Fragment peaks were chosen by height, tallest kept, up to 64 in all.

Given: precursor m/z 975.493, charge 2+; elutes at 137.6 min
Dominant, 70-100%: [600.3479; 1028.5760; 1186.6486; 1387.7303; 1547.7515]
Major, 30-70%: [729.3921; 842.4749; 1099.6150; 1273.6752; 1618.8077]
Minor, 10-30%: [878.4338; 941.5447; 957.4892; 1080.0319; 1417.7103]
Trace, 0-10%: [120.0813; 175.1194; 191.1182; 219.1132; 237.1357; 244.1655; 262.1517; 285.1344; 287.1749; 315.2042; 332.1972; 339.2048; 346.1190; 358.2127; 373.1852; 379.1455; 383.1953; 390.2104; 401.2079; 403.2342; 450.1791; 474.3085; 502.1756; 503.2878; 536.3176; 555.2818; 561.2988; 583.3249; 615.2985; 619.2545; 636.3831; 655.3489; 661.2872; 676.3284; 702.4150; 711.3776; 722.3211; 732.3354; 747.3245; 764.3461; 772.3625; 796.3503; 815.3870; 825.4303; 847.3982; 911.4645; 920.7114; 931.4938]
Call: FALAC(+57.02)NSSASVIEPLQSR [99%]
Modified residues: carbamidomethylation on C5
Formula: C83H136N24O28S
Theoretical neutral mass: 1948.9677 Da
Intensity explained: 79%
Backbone bonds with an ion: 15 of 17
Protein: Putative replication factor C subunit 4 (BN1205_008820, A0A125YWJ9)
Protein's organism: Toxoplasma gondii
Neutral mass: 1948.971 Da
Interpreted peaks:
- y1, 175.12
- y2, 262.15
- y3, 390.21
- y5, 600.35
- y6, 729.39
- y7, 842.47
- y8, 941.54
- y9, 1028.58
- y10, 1099.62
- y11, 1186.65
- y12, 1273.68
- y13, 1387.73
- y14, 1547.75
- b2, 219.11
- b3, 332.20
- b4, 403.23
- b7, 764.35
- y3-NH3, 373.19
- y5-NH3, 583.32
- y6-H2O, 711.38
- a2, 191.12
- internal-PLQ, 339.20
- internal-AC(+57.02)N, 346.12
- immonium F, 120.08

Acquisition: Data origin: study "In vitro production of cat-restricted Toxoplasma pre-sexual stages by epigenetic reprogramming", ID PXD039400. Organisms in this study: Homo sapiens and Toxoplasma gondii RH. Recorded for this sample: strain: RH AP2XII-1 mAID / AP2XI-2 mAID; material: infected human foreskin fibroblast cells; genotype: AP2XII-1 and AP2XI-2 conditional double knockdown (auxin-inducible degron); treatment: indole-3-acetic acid (AP2 depletion); time: 48 h; medium: DMEM with 10% fetal bovine serum. Enzyme used for proteolysis: trypsin. Source instrument: Q Exactive HF.